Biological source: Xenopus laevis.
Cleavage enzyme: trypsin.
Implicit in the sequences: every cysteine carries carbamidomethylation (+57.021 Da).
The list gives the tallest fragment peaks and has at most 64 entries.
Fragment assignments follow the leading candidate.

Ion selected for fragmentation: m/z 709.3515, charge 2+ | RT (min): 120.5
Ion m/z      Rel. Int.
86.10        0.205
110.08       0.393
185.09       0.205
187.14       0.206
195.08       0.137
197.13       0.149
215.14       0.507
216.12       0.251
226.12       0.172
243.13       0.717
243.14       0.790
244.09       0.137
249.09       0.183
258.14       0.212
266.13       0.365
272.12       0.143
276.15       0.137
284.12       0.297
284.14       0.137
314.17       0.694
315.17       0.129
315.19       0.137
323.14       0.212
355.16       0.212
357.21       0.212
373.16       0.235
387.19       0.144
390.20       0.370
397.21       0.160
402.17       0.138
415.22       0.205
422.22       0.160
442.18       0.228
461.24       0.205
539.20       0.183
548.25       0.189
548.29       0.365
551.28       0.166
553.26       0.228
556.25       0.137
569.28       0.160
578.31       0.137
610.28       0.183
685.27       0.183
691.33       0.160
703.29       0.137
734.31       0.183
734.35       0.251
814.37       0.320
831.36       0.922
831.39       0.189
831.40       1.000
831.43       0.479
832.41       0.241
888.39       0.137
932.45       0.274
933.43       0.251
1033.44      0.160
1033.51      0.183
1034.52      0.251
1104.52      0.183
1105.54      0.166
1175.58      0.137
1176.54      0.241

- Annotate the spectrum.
  y2 +EK at 276.15, y3 +N at 390.20, y4 +A at 461.24, y5 +S at 548.25, y7 +GE at 734.31, y8 +P at 831.39, y9 +T at 932.45, y10 +T at 1033.51, y11 +A at 1104.52, y12 +A at 1175.58, b2 +LE at 243.13, b3 +A at 314.17, y2-H2O at 258.14, y3-NH3 at 373.16, y8-NH3 at 814.37, b6-H2O at 569.28, a2 at 215.14, internal EAA at 272.12, internal ESAN at 402.17, imm. L/I at 86.10, y11 iso1 at 1105.54

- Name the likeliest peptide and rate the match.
  1) LEAATTPGESANEK	99%